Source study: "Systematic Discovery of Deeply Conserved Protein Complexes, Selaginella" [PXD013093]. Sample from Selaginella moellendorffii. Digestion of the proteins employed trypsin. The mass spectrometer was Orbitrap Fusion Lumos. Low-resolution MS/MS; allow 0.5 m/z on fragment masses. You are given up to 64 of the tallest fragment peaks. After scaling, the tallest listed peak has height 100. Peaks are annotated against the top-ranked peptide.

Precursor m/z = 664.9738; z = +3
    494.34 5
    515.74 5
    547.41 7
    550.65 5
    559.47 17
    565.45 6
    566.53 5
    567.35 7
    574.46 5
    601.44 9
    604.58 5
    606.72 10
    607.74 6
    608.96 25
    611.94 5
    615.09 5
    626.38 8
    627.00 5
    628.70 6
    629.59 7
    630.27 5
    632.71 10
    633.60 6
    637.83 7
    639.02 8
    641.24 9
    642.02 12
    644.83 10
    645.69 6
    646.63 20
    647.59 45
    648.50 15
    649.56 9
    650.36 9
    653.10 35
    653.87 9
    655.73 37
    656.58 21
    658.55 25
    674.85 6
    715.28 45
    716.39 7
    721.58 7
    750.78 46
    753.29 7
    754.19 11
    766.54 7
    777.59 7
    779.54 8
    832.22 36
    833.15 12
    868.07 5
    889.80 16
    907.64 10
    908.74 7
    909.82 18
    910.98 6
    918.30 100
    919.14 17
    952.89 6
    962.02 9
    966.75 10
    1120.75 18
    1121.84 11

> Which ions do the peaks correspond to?
  567.35 y5
  515.74 y9++
  559.47 y10++ +S
  608.96 y11++ +V
  658.55 y12++ +V
  715.28 y13++ +I
  750.78 y14++ +A
  832.22 y15++ +Y
  889.80 y16++ +D
  918.30 y17++ +G
  494.34 b5
  909.82 b18++
  647.59 b13-H2O++

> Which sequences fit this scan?
1. ASGDYAIVVSHNPDM(+15.99)GTSR | 99%

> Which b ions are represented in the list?
b5 and b18.

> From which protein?
Uncharacterized protein (SELMODRAFT_154469, D8RF89), residues 129 to 147.

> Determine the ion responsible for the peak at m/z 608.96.
m/z 608.96 is identified as y11++, representing the last 11 residues (VSHNPDMGTSR), charge 2+.

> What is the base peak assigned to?
m/z 918.30 is assigned as y17++, that is, the last 17 residues (GDYAIVVSHNPDMGTSR), charge 2+.